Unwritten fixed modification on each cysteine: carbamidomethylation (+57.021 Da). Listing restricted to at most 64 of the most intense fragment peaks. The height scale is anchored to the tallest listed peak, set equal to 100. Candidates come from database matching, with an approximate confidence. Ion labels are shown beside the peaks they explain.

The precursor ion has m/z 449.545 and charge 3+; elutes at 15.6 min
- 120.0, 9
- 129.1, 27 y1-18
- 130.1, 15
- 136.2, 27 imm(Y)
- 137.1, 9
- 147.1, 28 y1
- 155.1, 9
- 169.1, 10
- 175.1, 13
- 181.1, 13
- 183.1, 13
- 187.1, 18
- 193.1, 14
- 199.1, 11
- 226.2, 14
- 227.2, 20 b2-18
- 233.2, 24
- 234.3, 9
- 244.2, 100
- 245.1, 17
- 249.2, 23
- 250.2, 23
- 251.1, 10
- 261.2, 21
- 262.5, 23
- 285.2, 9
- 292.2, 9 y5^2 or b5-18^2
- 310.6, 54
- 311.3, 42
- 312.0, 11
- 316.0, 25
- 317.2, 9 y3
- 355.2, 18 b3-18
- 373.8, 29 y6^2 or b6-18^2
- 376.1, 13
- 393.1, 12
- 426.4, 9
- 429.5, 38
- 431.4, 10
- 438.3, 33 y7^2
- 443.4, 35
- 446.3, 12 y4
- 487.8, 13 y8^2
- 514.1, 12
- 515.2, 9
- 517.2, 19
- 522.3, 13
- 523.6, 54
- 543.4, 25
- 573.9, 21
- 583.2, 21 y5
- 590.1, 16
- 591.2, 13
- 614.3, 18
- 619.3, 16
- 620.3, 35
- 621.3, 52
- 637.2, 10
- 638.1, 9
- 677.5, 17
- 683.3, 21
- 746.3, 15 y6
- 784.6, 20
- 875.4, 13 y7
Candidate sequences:
1. EDQVEYHEGLK	99%
Modifications: none | Explained intensity: 21% | Bond coverage: 7 of 10 | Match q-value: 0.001 | Protein match: Dedicator of cytokinesis protein 11 (DOCK11, Q5JSL3) | Taxon: Homo sapiens | Neutral mass: 1345.613 Da | Stretches of unproven order: E1-Q3, G9-L10

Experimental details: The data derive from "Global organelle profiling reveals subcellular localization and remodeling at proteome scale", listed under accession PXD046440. Organisms in this study: Homo sapiens and Human coronavirus OC43. The sample: strain: HEK293; material: cells. The peptides result from digestion with trypsin. Tandem mass spectra were obtained on Orbitrap Fusion Lumos by means of HCD fragmentation. The fragment scans are low resolution (about ±0.5 m/z).